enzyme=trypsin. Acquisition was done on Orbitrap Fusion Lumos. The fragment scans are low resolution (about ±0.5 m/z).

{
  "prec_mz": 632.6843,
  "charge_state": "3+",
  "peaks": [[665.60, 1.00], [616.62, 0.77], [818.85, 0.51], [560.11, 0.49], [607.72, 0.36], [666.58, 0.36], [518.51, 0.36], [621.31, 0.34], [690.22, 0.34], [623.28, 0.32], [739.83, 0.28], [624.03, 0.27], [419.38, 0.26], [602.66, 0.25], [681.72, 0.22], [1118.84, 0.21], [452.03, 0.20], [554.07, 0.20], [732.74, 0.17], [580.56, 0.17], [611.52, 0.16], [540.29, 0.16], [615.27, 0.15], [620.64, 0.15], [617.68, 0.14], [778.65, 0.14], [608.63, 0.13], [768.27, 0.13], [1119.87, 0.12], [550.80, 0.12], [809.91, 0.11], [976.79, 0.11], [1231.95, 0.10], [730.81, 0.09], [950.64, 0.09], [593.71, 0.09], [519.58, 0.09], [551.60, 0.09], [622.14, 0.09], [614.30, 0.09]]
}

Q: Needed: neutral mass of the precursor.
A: 1895.031 Da, from (m/z − 1.00728) × 3.

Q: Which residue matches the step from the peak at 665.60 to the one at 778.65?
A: Peak-to-peak difference 113.05; matches leucine or isoleucine (L/I), residue mass 113.08.

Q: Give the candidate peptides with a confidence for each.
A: LFTATVNKNEIFVFPR
Match probability: 99%

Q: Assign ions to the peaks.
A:
419.38 y3
518.51 y4
519.58 y4 13C
560.11 b10++
607.72 b11-H2O++
616.62 b11++
665.60 y5
666.58 y5 13C
690.22 b12++
730.81 b13-H2O++
732.74 y12++
739.83 b13++
768.27 y13++
778.65 y6
818.85 y14++
1118.84 b10
1119.87 b10 13C
1231.95 b11

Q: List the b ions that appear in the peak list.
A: b10, b11, b12 and b13.